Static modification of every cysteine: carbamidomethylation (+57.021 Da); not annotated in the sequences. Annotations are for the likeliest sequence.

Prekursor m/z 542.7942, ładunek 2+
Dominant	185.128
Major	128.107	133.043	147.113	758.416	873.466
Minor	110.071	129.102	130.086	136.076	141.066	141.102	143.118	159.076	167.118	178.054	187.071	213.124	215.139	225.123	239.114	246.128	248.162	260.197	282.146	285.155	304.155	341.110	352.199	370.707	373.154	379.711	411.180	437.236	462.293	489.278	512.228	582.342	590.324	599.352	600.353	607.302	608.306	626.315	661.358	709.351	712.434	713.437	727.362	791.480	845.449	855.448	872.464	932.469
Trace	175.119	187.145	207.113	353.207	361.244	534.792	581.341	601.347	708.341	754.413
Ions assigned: 147.113 is y1; 248.162 is y2; 361.244 is y3; 462.293 is y4; 599.352 is y5; 712.434 is y6; 872.464 is y7; 213.124 is b2; 373.154 is b3; 129.102 is y1-H2O; 130.086 is y1-NH3; 581.341 is y5-H2O; 855.448 is y7-NH3; 185.128 is a2; 352.199 is int IHT; 411.180 is int CIH; 512.228 is int CIHT; 110.071 is immonium H; 133.043 is immonium C(cam)
Interpretation: (ac)-GICIHTLTK
Confidence: 90%
Monoisotopic mass: 1083.5747 Da
Bond coverage: 7 of 8
Protein: F-box-like/WD repeat-containing protein TBL1XR1 (Tbl1xr1, Q8BHJ5)
Position in protein: 432-440
Taxon: Mus musculus
Precursor neutral mass: 1083.574 Da

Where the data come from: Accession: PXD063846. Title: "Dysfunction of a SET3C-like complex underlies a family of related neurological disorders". Derived from Mus musculus. Experimental condition: strain: Flp-In T-REx 293; material: cells; genotype: TBLR1 knockout; treatment: bait: wild-type TBLR1-mCherry. Enzyme: trypsin. Fragmentation by HCD.